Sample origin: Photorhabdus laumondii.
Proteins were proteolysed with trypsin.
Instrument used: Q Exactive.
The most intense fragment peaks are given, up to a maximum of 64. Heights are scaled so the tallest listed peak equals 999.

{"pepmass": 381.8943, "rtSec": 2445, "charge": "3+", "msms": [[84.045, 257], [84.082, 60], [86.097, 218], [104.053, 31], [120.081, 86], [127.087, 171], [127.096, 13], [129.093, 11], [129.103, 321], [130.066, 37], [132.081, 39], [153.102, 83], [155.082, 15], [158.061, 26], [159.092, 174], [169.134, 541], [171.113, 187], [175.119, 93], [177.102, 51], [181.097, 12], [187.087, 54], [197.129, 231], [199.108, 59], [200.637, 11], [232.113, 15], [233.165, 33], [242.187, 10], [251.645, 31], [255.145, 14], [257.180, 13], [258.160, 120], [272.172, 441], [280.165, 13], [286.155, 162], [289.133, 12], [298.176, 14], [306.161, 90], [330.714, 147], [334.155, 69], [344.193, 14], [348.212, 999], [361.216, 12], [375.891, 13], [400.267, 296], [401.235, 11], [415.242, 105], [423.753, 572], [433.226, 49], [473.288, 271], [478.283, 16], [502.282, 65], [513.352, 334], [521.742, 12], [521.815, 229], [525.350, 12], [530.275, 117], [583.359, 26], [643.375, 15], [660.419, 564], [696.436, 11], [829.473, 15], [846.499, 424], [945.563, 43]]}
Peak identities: y1 +R 175.119; y2 +P 272.172; y3 +K 400.267; y3(2+) 200.637; y4 +I 513.352; y4(2+) 257.180; y5 +F 660.419; y5(2+) 330.714; y6 +W 846.499; y6(2+) 423.753; y7 +V 945.563; y7(2+) 473.288; y8(2+) +P 521.815; y8(3+) 348.212; b2 +TP 199.108; b3 +V 298.176; y2-NH3 255.145; y6-NH3 829.473; y6-NH3(2+) 415.242; b2-H2O 181.097; b3-H2O 280.165; a2 171.113; p-H2O(3+) 375.891; internal-PV-CO 169.134; internal-PV 197.129; internal-IK 242.187; internal-VW-CO 258.160; internal-VW 286.155; internal-WF-CO 306.161; internal-WF 334.155; internal-VWF 433.226; internal-PVWF 530.275; immonium K-NH3 84.082; immonium L/I 86.097; immonium F 120.081; immonium W 159.092
Peptide: TPVWFIKPR, 99%
PTMs: none
Formula: C57H86N14O11
Mass error: +0.9 ppm
Explained intensity: 83%
Cleavages seen: 8 of 8
Species: Photorhabdus laumondii
Observed mass: 1142.661 Da
Stretches of unproven order: none